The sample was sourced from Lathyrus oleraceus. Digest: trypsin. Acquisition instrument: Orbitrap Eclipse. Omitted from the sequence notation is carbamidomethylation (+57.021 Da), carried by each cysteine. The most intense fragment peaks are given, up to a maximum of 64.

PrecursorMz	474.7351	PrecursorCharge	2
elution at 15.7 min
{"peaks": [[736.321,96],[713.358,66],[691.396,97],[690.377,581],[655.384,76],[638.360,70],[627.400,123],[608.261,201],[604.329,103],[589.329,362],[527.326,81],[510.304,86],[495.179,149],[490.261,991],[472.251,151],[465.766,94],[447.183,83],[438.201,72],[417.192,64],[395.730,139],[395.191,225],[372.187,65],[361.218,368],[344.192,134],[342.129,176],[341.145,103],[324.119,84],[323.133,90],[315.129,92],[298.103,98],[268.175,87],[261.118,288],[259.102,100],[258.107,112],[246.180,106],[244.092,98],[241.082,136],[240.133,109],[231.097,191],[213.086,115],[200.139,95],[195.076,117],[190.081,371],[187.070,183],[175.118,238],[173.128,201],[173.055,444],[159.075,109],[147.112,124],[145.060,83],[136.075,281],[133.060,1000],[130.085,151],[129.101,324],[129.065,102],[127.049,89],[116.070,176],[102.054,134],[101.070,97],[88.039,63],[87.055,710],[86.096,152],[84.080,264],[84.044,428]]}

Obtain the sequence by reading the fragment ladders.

Given a precursor m/z of 474.7351 and a charge of 2+, the neutral mass equals 947.456 Da.

y ladder, read from the C-terminal end, beginning with water plus a proton (19.018):
y1 175.118: +156.100 = R
y3 361.218: +186.100 = possibly S + V
y4 490.261: +129.043 = E
y5 589.329: +99.068 = V
y6 690.377: +101.048 = T
Subtracting the last y ion from MH+: 258.09 = maybe E + E

Combined: {258.09}TVE{186.100}R. These steps give only the mass of each gap.

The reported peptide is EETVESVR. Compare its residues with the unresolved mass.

258.09: EE, 258.085 by calculation
186.100: SV, 186.100 by calculation
Total: 947.456 Da calculated, 947.456 Da from the precursor.

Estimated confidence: very high, 99%
Fragment matches: immonium E-H2O = 84.044, a1 = 102.054, y1 = 175.118, a2 = 231.097, b2-H2O = 241.082, b3-H2O = 342.129, y3-NH3 = 344.192, y3 = 361.218, y4-H2O = 472.251, y4 = 490.261, y5 = 589.329, y6 = 690.377
Another precursor seems to contribute: GSNLEGEAGN/2 at m/z 474.21, with y1 = 133.060, b2 = 145.060, y2 = 190.081, b3 = 259.102, y3 = 261.118, b4 = 372.187, y5 = 447.183